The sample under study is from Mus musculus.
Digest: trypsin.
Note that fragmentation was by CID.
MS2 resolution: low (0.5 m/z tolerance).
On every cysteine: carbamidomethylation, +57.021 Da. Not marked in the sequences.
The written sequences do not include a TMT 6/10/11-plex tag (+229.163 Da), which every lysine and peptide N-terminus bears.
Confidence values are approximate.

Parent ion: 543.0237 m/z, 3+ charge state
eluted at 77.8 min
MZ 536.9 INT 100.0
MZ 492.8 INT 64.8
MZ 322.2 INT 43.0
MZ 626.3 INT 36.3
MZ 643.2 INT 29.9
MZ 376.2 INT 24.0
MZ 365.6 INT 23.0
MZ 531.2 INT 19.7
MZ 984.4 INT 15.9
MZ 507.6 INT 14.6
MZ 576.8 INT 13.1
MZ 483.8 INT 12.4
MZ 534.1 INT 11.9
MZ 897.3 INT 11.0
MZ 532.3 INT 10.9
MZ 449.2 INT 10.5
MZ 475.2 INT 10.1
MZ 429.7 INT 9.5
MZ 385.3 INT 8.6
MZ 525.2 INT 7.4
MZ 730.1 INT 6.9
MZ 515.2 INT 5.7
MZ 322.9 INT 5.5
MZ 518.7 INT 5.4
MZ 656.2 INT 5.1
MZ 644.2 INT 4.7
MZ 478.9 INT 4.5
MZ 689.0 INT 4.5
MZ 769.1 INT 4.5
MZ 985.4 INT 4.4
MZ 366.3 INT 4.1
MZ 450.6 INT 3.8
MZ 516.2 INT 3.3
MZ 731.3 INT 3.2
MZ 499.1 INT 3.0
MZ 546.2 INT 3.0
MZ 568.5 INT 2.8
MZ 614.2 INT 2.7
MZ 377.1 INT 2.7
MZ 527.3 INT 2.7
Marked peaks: 322.2 is y4(2+), 365.6 is y5(2+), 376.2 is y1, 377.1 is y1 iso1, 385.3 is b5(2+), 429.7 is y6(2+), 449.2 is b6(2+), 475.2 is y2, 483.8 is b7-18(2+), 492.8 is b7(2+), 515.2 is a3, 525.2 is b3-18, 534.1 is y8-17(2+) or y8-18(2+), 536.9 is precursor-18(3+), 546.2 is y3, 576.8 is b9(2+), 626.3 is b10(2+), 643.2 is y4, 644.2 is y4 iso1, 656.2 is b4, 730.1 is y5, 731.3 is y5 iso1, 897.3 is b6, 984.4 is b7, 985.4 is b7 iso1
Sequence: VTLLLQSPAVK (high)
Error: +0.4 ppm | Intensity explained: 84% | Bond coverage: 7 of 10 | Protein: E3 ubiquitin-protein ligase HECW1 (Hecw1, Q8K4P8) | Position in protein: 944-954 | Neutral mass: 1626.049 Da | Order taken from the database: V1-L4